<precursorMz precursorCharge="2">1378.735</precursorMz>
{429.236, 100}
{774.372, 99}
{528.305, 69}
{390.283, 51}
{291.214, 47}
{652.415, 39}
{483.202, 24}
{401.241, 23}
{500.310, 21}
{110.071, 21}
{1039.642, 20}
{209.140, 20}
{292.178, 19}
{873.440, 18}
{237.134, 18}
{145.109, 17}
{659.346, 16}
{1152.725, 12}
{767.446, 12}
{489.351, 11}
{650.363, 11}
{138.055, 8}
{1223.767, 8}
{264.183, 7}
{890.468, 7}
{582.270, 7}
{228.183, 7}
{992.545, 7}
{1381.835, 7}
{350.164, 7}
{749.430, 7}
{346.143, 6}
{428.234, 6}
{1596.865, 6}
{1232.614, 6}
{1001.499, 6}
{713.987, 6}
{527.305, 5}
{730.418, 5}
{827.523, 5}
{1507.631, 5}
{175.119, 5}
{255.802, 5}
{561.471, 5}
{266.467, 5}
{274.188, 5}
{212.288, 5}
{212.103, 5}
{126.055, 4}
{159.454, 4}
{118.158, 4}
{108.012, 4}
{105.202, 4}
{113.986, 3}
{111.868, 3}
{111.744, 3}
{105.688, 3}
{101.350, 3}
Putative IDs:
1. [iTRAQ4plex]-FHVMDVQGSTEASAIK[iTRAQ4plex]DYVVK[iTRAQ4plex]: very high, 99%
Chemical formula: C115[13C]9H198N29[15N]3O36S | Calculated monoisotopic mass: 2755.4580 Da | Cleavages seen: 16 of 20 | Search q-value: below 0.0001 | Species: Mus musculus | Observed mass: 2755.455 Da | Stretches of unproven order: G8-E11, A12-S13
Assignments:
  429.24 b2+
  774.37 b5+
  528.31 b3+
  390.28 y2+
  291.21 y1+
  652.42 y4+
  483.20 internal HVMD
  401.24 a2+
  500.31 a3+
  110.07 imm H
  1039.64 y6+
  209.14 internal HV-CO
  292.18 b1+
  873.44 b6+
  237.13 internal HV
  145.11 tag ion
  659.35 b4+
  1152.73 y7+
  767.45 y5+
  489.35 y3+
  650.36 internal K[iTRAQ4plex]DYV
  1223.77 y8+
  264.18 a1+
  1381.84 y10+
  749.43 y5-H2O+
  346.14 internal VMD
  1001.50 b7+
  274.19 y1-NH3+

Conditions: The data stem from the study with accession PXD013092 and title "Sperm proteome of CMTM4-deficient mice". Organism(s): Mus musculus. Experimental condition: material: sperm; itraq mix: Cmtm4 knockout and wild type. Digest: trypsin. Tandem mass spectra were obtained on Q Exactive.